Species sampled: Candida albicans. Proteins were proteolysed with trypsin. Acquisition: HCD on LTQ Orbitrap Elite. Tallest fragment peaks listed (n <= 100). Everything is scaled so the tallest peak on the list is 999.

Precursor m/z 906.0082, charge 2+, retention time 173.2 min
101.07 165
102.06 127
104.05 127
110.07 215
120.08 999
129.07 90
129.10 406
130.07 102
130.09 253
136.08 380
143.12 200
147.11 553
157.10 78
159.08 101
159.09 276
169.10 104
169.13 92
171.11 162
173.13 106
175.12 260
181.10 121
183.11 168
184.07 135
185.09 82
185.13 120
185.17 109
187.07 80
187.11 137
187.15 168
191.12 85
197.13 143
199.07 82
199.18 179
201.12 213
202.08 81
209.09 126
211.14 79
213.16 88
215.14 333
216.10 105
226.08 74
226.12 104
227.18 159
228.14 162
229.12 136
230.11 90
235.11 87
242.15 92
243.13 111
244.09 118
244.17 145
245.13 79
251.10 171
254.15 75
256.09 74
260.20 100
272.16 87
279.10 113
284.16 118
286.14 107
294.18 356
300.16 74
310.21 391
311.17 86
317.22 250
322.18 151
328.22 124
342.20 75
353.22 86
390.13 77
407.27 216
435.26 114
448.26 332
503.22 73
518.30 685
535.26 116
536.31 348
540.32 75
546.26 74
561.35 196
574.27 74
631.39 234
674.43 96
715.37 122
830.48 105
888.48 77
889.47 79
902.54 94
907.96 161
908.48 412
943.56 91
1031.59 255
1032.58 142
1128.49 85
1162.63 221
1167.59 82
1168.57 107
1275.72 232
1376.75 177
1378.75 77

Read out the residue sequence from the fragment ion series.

The precursor has m/z 906.0082 and charge 2+, which gives a neutral mass of 1810.002 Da.

y ladder from the C-terminus, baseline water + proton = 19.018:
y1 147.11: +128.09 = K
y2 260.20: +113.09 = L/I
y3 317.22: +57.02 = G
y4 448.26: +131.04 = M
y5 561.35: +113.09 = L/I
y6 674.43: +113.08 = L/I
y8 902.54: +228.11 = a gap that may be D + L/I, or E + V, or M + P (this step gives no order)
y9 1031.59: +129.05 = E
y10 1162.63: +131.04 = M
y11 1275.72: +113.09 = L/I
Last y ion to whole peptide (MH+): 535.29 = an open gap

Stepping through the b ions from the N-terminus, beginning from a proton (1.007):
b2 209.09: +208.08 = a gap that may be A + H (this step gives no order)
b4 435.26: +226.17 = a gap consistent with L/I + L/I
b5 536.31: +101.05 = T

Combined: [gap 208.08][gap 226.17]TLME[gap 228.11]LLMGLK. These steps give only the mass of each gap. I and L are not distinguished.

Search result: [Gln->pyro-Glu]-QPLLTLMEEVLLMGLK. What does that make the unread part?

The gap of 208.08 is [Gln->pyro-Glu]-QP, calculated 208.085.
The gap of 226.17 is LL, calculated 226.168.
The gap of 228.11 is EV, calculated 228.111.
Peptide mass: 1809.998 Da (calculated).

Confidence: secure
Explained peaks:
518.30 b5-H2O
147.11 y1
129.10 y1-H2O
310.21 internal LLT-H2O
294.18 a3
536.31 b5
448.26 y4
1031.59 y9
130.09 y1-NH3
317.22 y3
631.39 b6-H2O
1275.72 y11
1162.63 y10
407.27 a4
561.35 y5
1376.75 y12
101.07 immonium Q
102.06 immonium E
104.05 immonium M
209.09 b2
328.22 internal LLT
181.10 a2
435.26 b4
260.20 y2
674.43 y6
902.54 y8
390.13 internal MEE
342.20 internal EVL
503.22 internal LMEE